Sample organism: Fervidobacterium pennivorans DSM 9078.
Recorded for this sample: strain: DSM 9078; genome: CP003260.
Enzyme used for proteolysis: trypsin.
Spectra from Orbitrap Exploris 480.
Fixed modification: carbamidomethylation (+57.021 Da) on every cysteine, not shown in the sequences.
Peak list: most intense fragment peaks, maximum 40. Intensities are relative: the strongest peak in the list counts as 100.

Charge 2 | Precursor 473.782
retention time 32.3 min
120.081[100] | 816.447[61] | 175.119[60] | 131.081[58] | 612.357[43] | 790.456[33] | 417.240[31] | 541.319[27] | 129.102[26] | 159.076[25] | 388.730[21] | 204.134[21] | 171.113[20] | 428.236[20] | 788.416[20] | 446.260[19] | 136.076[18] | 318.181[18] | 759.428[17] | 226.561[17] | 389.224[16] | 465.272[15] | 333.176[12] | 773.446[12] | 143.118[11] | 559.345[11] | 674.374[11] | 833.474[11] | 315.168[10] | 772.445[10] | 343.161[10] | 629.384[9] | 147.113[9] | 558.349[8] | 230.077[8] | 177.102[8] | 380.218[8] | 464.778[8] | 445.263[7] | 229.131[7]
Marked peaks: 120.081 -> imm(F), 143.118 -> a2, 171.113 -> b2, 175.119 -> y1, 318.181 -> b3, 380.218 -> y6-NH3++, 388.730 -> y6++, 417.240 -> y7++, 428.236 -> y3-NH3, 445.263 -> y3, 464.778 -> parent-H2O++, 465.272 -> parent-NH3++, 541.319 -> y4-NH3, 558.349 -> y4, 612.357 -> y5-NH3, 629.384 -> y5, 759.428 -> y6-NH3, 772.445 -> b7, 816.447 -> y7-NH3, 833.474 -> y7
Candidate peptides:
- LGFAINRR, 99%
PTMs: none
Elemental formula: C42H71N15O10
Theoretical neutral mass: 945.5508 Da
Bonds covered: 6 of 7
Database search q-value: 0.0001
Protein: Small ribosomal subunit protein uS4 (rpsD, H9UD70)
Protein positions: 107-114
Stretches of unproven order: N6-R7
Probable co-eluting peptide: SANDILEGK (2+, m/z 473.75): 147.113 -> y1, 159.076 -> b2, 204.134 -> y2, 333.176 -> y3, 446.260 -> y4, 559.345 -> y5, 674.374 -> y6, 788.416 -> y7